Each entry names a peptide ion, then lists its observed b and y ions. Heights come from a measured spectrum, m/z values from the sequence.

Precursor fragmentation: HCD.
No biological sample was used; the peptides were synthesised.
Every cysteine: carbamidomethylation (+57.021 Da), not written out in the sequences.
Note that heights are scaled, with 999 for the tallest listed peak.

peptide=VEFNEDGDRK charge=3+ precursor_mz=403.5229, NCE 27
* (147.113, 30) y1+
* (152.111, 60) y2++
* (229.118, 370) b2+
* (238.135, 110) y4++
* (295.648, 50) y5++
* (303.214, 270) y2+
* (360.170, 60) y6++
* (376.187, 20) b3+
* (417.191, 430) y7++
* (418.241, 30) y3+
* (475.262, 519) y4+
* (490.230, 20) b4+
* (490.725, 999) y8++
* (555.247, 539) y9++
* (590.289, 470) y5+
* (619.272, 10) b5+
* (719.332, 390) y6+
* (833.375, 330) y7+

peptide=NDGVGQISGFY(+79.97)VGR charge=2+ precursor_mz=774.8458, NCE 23
* (175.119, 50) y1+
* (230.077, 140) b2+
* (232.140, 60) y2+
* (287.099, 340) b3+
* (331.209, 50) y3+
* (386.167, 300) b4+
* (571.247, 170) b6+
* (574.238, 150) y4+
* (631.800, 40) y11++
* (660.311, 330) y12++
* (684.331, 250) b7+
* (717.824, 60) y13++
* (721.307, 70) y5+
* (771.363, 70) b8+
* (778.328, 370) y6+
* (865.360, 999) y7+
* (978.444, 460) y8+
* (1106.503, 60) y9+
* (1163.525, 959) y10+

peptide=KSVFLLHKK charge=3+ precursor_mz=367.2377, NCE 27
* (147.113, 782) y1+
* (206.637, 159) y3++
* (263.179, 101) y4++
* (275.208, 420) y2+
* (315.203, 116) b3+
* (319.721, 58) y5++
* (393.255, 492) y6++
* (412.267, 883) y3+
* (442.789, 217) y7++
* (462.271, 333) b4+
* (477.300, 232) b8++
* (486.305, 999) y8++
* (525.351, 680) y4+
* (575.355, 261) b5+
* (638.435, 362) y5+
* (785.503, 840) y6+
* (825.498, 87) b7+

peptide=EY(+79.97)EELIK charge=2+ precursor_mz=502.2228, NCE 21
* (147.113, 999) y1+
* (260.197, 799) y2+
* (373.080, 90) b2+
* (373.281, 659) y3+
* (502.324, 470) y4+
* (631.165, 80) b4+
* (631.366, 260) y5+
* (744.249, 180) b5+
* (857.333, 80) b6+
* (874.396, 100) y6+

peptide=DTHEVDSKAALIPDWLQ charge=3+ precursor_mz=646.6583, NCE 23
* (147.076, 999) y1+
* (260.160, 200) y2+
* (354.141, 20) b3+
* (446.240, 20) y3+
* (483.183, 30) b4+
* (492.225, 10) b9++
* (527.744, 40) b10++
* (582.252, 50) b5+
* (584.286, 210) b11++
* (640.828, 420) b12++
* (658.320, 260) y5+
* (689.354, 20) b13++
* (697.279, 30) b6+
* (746.868, 200) b14++
* (771.404, 30) y6+
* (839.907, 649) b15++
* (896.449, 360) b16++
* (912.406, 10) b8+
* (1054.480, 10) b10+
* (1167.564, 30) b11+
* (1280.648, 70) b12+

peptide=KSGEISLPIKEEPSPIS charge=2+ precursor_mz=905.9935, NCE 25
* (216.134, 50) b2+
* (219.134, 20) y2+
* (273.156, 10) b3+
* (316.187, 659) y3+
* (402.198, 130) b4+
* (403.219, 50) y4+
* (500.271, 470) y5+
* (515.282, 330) b5+
* (602.314, 140) b6+
* (629.314, 70) y6+
* (656.361, 50) b12++
* (704.888, 70) b13++
* (705.398, 20) y13++
* (715.398, 869) b7+
* (748.404, 240) b14++
* (758.357, 30) y7+
* (796.930, 150) b15++
* (798.430, 20) y15++
* (812.451, 30) b8+
* (841.946, 40) y16++
* (853.472, 999) b16++
* (886.452, 130) y8+
* (925.535, 140) b9+
* (999.536, 20) y9+
* (1053.630, 70) b10+
* (1096.589, 779) y10+
* (1182.673, 60) b11+
* (1209.672, 80) y11+
* (1296.705, 160) y12+
* (1311.715, 230) b12+
* (1409.789, 50) y13+
* (1495.800, 60) b14+

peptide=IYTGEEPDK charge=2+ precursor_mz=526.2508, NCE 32
* (147.113, 50) y1+
* (262.140, 20) y2+
* (277.155, 200) b2+
* (359.193, 450) y3+
* (378.202, 20) b3+
* (388.177, 10) y7++
* (488.235, 80) y4+
* (617.278, 30) y5+
* (674.299, 220) y6+
* (775.347, 999) y7+
* (938.410, 290) y8+